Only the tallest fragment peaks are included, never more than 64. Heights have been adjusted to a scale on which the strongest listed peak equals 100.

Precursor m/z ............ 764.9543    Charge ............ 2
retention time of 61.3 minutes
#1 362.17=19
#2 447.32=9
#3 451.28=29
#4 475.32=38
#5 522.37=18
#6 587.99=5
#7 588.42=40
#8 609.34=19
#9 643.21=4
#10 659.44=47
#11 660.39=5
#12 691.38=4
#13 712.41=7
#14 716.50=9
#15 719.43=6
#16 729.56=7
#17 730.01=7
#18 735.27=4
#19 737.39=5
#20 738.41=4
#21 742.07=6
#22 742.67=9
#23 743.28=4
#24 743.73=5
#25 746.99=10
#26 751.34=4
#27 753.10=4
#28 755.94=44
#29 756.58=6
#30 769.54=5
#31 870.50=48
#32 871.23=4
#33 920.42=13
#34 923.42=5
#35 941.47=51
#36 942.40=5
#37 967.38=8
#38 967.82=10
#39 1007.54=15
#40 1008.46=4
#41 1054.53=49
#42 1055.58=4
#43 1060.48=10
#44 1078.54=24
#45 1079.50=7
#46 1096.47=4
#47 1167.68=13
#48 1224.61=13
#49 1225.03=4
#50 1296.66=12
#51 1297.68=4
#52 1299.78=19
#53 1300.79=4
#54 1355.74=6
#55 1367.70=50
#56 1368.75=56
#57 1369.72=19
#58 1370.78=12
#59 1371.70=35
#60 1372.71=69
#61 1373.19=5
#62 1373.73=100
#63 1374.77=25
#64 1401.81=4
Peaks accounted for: {"451.28": "y1 +K(+304.21)", "522.37": "y2 +A", "609.34": "y3 +S", "769.54": "y4 +C(+57.02)", "870.50": "y5 +T", "941.47": "y6 +A", "1054.53": "y7 +L", "1167.68": "y8 +I", "362.17": "b1 +(+304.21)-G", "475.32": "b2 +I", "588.42": "b3 +L", "659.44": "b4 +A", "920.42": "b6 +TC(+57.02)", "1007.54": "b7 +S", "1078.54": "b8 +A", "751.34": "y4-18", "923.42": "y6-18", "1060.48": "b8-18", "447.32": "a2", "755.94": "p-18(2+)", "660.39": "b4 13C", "942.40": "y6 13C", "1008.46": "b7 13C", "1055.58": "y7 13C", "1079.50": "b8 13C"}
Match: (+304.21)-GILATC(+57.02)SAK(+304.21) (very strong)
Theoretical neutral mass: 1527.8940 Da | Precursor mass error: +0.0 ppm | Intensity explained: 48% | Source protein: N-acetyl-gamma-glutamyl-phosphate reductase (argC, A0A291Q4J2) | Location: 237-245 | Measured neutral mass: 1527.894 Da

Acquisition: Sample from Streptomyces formicae. Sample details: material: whole-cell biomass; medium: SFM agar; time: 5 days growth. Protein cleavage by trypsin. Precursors were fragmented using CID; instrument: Orbitrap Eclipse. Fragment masses are of low resolution, good to about 0.5 m/z.